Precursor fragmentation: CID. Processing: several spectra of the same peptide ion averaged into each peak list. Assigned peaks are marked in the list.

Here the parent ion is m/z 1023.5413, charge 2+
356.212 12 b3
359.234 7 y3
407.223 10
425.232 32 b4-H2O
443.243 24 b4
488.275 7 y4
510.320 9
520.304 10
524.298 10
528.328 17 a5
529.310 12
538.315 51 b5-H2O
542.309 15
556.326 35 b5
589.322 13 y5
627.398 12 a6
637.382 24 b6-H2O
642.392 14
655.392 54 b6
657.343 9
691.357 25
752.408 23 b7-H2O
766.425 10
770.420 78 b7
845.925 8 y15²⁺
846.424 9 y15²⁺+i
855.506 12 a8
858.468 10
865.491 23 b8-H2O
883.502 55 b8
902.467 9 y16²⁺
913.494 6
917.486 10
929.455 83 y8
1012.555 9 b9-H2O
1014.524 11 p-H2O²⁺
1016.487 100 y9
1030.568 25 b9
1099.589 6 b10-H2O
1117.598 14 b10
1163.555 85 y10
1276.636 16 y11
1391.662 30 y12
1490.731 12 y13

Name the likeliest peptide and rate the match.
{"ELLSLVDIFSPNETELAR": "high"}